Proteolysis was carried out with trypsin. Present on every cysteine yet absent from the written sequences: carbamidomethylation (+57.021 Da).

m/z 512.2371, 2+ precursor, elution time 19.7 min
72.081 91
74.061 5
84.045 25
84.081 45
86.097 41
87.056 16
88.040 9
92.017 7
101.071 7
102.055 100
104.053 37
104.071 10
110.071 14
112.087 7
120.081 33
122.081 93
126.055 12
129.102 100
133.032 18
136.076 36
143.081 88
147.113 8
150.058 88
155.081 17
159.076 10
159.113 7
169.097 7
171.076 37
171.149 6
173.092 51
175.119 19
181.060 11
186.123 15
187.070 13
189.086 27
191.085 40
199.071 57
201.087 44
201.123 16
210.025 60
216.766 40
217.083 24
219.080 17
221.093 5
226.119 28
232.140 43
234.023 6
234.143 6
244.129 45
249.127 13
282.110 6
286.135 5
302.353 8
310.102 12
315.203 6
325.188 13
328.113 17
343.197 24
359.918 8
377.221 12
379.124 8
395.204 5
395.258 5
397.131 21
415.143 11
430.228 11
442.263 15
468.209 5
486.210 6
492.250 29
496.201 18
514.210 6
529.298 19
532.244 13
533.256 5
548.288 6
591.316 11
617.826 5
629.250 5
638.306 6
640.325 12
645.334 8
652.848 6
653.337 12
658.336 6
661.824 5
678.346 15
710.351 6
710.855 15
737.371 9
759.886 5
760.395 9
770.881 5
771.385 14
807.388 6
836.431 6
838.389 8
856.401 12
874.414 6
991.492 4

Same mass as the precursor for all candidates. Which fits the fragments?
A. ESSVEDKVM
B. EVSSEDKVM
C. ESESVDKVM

ESESVDKVM, candidate C. b and y ion matches: 7 for A, 5 for B and 9 for C.

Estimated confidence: 0.99
Fragment ions: V immonium at 72.081, E-H2O immonium at 84.045, K-NH3 immonium at 84.081, D immonium at 88.040, a1 at 102.055, M immonium at 104.053, y1 at 150.058, a2 at 189.086, b2-H2O at 199.071, b2 at 217.083, y2 at 249.127, b3-H2O at 328.113, internal VDK at 343.197, y3 at 377.221, b4-H2O at 415.143, internal SVDK at 430.228, internal VDKV at 442.263, y4 at 492.250, b5-H2O at 514.210, y5 at 591.316, b6-H2O at 629.250, y6 at 678.346, y7 at 807.388, b8-H2O at 856.401, b8 at 874.414